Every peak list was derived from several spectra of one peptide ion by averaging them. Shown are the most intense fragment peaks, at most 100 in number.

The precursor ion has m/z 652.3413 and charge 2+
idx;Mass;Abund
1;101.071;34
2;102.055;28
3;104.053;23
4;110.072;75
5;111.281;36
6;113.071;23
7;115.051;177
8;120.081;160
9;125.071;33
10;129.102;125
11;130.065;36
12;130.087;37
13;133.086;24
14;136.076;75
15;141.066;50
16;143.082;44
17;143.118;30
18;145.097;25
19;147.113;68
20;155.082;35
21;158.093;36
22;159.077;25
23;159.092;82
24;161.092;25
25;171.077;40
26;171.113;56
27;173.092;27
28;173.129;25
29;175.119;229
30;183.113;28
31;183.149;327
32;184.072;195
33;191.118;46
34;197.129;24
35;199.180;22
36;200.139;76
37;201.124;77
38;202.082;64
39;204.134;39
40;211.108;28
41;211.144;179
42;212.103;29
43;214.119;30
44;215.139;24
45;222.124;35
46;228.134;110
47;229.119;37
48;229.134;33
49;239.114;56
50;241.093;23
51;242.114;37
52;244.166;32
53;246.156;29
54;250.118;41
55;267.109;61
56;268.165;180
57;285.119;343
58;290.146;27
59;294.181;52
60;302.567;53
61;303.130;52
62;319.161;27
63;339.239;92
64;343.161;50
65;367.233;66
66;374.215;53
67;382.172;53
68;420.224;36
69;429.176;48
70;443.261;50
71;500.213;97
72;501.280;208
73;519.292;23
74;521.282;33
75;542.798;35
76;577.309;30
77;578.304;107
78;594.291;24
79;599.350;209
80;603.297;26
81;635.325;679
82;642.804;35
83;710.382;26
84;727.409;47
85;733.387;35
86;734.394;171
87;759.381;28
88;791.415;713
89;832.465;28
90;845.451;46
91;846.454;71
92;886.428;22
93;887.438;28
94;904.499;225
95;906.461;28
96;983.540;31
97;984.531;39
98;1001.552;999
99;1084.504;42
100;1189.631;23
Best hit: (+43.01)-ASTPLGVGGFGAAR
Confidence in the match: near certain
Theoretical neutral mass: 1302.6680 Da; Protein: 3-oxoacyl-[acyl-carrier-protein] synthase 2 (fabF, P0AAI5); Protein positions: 194-207; Species: Escherichia coli; Residues the ladder does not order: G11-A12
Fragment annotation: 1001.552 (y11), 791.415 (y9), 635.325 (y7), 285.119 (b3-H2O), 183.149 (internal PL-CO), 175.119 (y1), 904.499 (y10), 501.280 (y11^2), 184.072 (b2-H2O), 268.165 (internal PLG), 211.144 (internal PL), 115.051 (b1), 734.394 (y8), 120.081 (immonium F), 578.304 (y6), 367.233 (internal PLGV), 202.082 (b2), 171.113 (internal LG), 382.172 (b4-H2O), 374.215 (y4), 303.130 (b3), 143.082 (internal AA), 984.531 (y11-NH3), 158.093 (y1-NH3), 542.798 (y12-H2O^2), 521.282 (y5), 214.119 (internal GVG), 143.118 (internal LG-CO), 246.156 (y2), 1189.631 (y13)

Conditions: The biological material was derived from Escherichia coli. Precursors were fragmented using HCD.